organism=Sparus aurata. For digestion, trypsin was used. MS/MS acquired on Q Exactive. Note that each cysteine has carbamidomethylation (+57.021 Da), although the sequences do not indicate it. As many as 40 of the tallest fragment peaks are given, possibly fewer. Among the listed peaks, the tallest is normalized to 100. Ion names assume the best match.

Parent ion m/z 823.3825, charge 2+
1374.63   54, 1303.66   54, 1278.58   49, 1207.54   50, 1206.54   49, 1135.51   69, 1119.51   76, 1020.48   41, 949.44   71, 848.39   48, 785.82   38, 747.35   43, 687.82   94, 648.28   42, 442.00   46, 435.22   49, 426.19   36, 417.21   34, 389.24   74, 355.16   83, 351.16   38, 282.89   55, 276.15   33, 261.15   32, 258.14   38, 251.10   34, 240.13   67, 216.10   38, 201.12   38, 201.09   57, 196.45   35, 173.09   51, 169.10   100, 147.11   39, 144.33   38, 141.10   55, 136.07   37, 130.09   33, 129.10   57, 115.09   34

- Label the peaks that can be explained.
  y1-H2O at 129.10, y1-NH3 at 130.09, y1 at 147.11, a2 at 173.09, b2 at 201.09, AAP internal at 240.13, y3 at 261.15, b4-H2O at 351.16, PAAD internal at 355.16, PAADA internal at 426.19, y6 at 648.28, y14(2+) at 687.82, y7 at 747.35, y8 at 848.39, y9 at 949.44, y10 at 1020.48, y11 at 1135.51, y12 at 1206.54, y12 13C at 1207.54, y14 at 1374.63

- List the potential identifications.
  EAAPAADATTVEEEGGK (0.99)

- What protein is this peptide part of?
  TBC1 domain family, member 10b (TBC1D10B, A0A671YGD1), residues 826 to 842.

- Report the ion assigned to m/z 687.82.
  The peak at m/z 687.82 belongs to y14(2+), i.e. the last 14 residues (PAADATTVEEEGGK), charge 2+.

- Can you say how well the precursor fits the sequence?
  The calculated m/z is 823.3812, so the error is +1.6 ppm.